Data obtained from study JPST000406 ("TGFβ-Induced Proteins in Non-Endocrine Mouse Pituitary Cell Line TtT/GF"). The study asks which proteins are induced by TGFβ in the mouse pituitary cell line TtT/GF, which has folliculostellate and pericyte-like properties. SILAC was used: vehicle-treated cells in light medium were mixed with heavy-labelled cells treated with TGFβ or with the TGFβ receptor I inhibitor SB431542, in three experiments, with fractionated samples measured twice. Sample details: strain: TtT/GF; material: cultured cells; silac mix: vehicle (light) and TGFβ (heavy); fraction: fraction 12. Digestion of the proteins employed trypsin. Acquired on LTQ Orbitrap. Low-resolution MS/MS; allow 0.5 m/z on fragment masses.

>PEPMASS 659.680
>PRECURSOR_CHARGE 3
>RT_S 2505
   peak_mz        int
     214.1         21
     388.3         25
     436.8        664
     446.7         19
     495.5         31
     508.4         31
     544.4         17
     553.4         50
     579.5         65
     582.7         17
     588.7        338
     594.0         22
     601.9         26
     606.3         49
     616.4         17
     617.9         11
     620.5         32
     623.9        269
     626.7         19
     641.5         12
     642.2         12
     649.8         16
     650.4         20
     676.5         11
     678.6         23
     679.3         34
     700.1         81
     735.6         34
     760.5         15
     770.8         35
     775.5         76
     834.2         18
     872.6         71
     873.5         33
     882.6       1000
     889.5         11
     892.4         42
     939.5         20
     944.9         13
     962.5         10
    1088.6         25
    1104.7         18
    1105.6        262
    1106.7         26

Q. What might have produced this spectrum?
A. VNPFR(+6)PGDSEPPVAAGAQR(+6), probability 0.99

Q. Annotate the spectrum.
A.
214.1 → b2
436.8 → y9++
508.4 → y5
553.4 → b10++
579.5 → y6
588.7 → y17+++
601.9 → b11++
620.5 → b5
650.4 → b12++
678.6 → y7
679.3 → y14++
700.1 → b13++
735.6 → b14++
770.8 → b15++
775.5 → y8
872.6 → y9
882.6 → y17++
939.5 → y18++
1105.6 → b10
1106.7 → b10 isotope

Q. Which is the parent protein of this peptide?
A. Zyxin (Zyx, Q62523), residues 36 to 54.

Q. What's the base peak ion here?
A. Identity of m/z 882.6: y17++ - the last 17 residues (PFRPGDSEPPVAAGAQR), charge 2+.